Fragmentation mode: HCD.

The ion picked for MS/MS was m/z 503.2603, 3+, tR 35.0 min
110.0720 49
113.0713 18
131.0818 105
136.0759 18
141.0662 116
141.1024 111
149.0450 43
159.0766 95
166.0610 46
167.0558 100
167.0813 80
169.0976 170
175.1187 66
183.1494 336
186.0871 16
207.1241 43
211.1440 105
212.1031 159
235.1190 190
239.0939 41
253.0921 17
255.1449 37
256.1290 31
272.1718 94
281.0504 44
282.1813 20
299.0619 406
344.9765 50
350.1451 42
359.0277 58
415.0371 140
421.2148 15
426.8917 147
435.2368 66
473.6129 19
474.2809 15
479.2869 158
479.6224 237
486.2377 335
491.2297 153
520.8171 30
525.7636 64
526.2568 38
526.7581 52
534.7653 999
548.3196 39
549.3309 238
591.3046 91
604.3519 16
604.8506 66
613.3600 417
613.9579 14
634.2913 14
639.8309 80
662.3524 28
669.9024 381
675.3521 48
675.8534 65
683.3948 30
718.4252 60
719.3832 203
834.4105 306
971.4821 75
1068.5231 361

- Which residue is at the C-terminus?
  R (arginine).

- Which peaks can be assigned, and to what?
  {"y(1)": 175.1187, "y(2)": 272.1718, "y(3)": 435.2368, "y(4)": 548.3196, "y(6)": 719.3832, "y(7)": 834.4105, "y(8)++": 486.2377, "y(9)": 1068.5231, "y(9)++": 534.7653, "y(10)++": 591.3046, "y(11)++": 639.8309, "y(11)+++": 426.8917, "y(12)++": 675.3521, "b(2)": 159.0766, "y(2)-NH3": 255.1449, "y(9)-H2O++": 525.7636, "y(9)-NH3++": 526.2568, "b(2)-H2O": 141.0662, "b(3)-H2O": 212.1031, "a(2)": 131.0818, "internal AP-CO": 141.1024, "internal AP": 169.0976, "internal PI-CO": 183.1494, "internal PH-CO": 207.1241, "internal PI": 211.1440, "internal PH": 235.1190, "internal HD": 253.0921, "internal SAP": 256.1290, "internal API": 282.1813, "internal PHD": 350.1451, "internal PHDGNL": 634.2913, "imm H": 110.0720, "imm Y": 136.0759, "y(12)++ M+1": 675.8534}

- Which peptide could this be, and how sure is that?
  ASAPIPHDGNLYPR
Match confidence: 0.99